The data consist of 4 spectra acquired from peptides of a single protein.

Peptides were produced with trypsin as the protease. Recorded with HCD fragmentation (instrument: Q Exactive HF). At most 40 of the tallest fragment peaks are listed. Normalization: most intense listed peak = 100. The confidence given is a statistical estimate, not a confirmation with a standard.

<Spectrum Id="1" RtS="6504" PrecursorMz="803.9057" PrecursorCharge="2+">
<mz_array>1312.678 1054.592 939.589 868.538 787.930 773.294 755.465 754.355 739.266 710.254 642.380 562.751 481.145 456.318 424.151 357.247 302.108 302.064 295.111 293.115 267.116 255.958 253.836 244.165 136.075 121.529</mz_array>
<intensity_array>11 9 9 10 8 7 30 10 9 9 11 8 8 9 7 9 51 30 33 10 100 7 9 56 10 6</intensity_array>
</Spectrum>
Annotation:
ion	m/z
y2	244.165
y3	357.247
y4	456.318
y6	642.380
y7	755.465
y8	868.538
y9	939.589
y12	1312.678
b2	295.111
b3	424.151
b6	739.266
a2	267.116
int(YE)	293.115
Imm-Y	136.075
Match: MYEEDALLADVLPK
Confidence: 99%
Lower-ranked matches: n/a

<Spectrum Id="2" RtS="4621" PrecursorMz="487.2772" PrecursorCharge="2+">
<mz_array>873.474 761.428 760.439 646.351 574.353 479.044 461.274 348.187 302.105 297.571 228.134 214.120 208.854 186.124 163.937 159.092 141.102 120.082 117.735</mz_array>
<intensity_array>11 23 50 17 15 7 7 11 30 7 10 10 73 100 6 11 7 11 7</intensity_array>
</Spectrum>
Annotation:
ion	m/z
y3	348.187
y4	461.274
y5	574.353
y6	760.439
b2	214.120
a2	186.124
int(LN)	228.134
Imm-W	159.092
Match: NVWLLNSK
Confidence: 99%
Lower-ranked matches: n/a

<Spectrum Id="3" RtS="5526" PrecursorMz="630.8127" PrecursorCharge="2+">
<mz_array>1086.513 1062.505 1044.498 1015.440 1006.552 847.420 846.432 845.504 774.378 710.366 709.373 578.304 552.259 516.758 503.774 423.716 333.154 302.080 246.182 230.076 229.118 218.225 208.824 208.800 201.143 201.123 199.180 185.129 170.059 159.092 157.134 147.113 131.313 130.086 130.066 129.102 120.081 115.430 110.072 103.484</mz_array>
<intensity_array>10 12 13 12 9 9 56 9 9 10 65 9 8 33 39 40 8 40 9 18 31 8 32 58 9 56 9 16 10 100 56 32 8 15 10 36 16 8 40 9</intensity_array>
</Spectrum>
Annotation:
ion	m/z
y1	147.113
y2	246.182
y6	709.373
y7	846.432
y7^2	423.716
y8^2	516.758
b2	229.118
b4	552.259
b8	1015.440
y1-H2O	129.102
y1-NH3	130.086
a2	201.123
Imm-H	110.072
Imm-F	120.081
Imm-W	159.092
Match: DLWHGFMQVK
Confidence: 99%
Lower-ranked matches: n/a

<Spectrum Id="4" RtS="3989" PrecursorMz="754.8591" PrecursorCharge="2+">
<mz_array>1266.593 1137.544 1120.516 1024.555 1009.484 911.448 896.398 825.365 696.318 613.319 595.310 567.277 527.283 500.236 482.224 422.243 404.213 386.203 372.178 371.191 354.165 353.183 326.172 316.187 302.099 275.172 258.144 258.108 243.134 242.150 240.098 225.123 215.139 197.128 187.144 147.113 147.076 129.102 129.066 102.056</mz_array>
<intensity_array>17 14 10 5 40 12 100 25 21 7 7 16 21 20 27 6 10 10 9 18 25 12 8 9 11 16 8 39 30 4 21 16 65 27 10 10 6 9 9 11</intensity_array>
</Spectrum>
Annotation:
ion	m/z
y1	147.113
y2	275.172
y3	404.213
y4	567.277
y5	696.318
y6	825.365
y7	896.398
y8	1009.484
y9	1137.544
y10	1266.593
b2	243.134
b3	372.178
b4	500.236
b5	613.319
y1-H2O	129.102
y2-NH3	258.144
y3-H2O	386.203
y9-NH3	1120.516
b2-H2O	225.123
b3-H2O	354.165
b4-H2O	482.224
b5-H2O	595.310
a1	102.056
a2	215.139
int(EQ-H2O)	240.098
int(QI)	242.150
int(EQ)	258.108
int(IEQ-H2O)	353.183
int(IEQ)	371.191
Match: EIEQIAEEYEQK
Confidence: 99%
Lower-ranked matches: n/a

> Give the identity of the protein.
Ornithine decarboxylase (BSQ49_00470, A0A3Q8C8B6, Liquorilactobacillus hordei).

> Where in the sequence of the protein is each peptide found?
EIEQIAEEYEQK (79-90), NVWLLNSK (452-459), DLWHGFMQVK (460-469), MYEEDALLADVLPK (549-562).

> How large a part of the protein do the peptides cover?
They account for 44 of the protein's 702 residues (6%).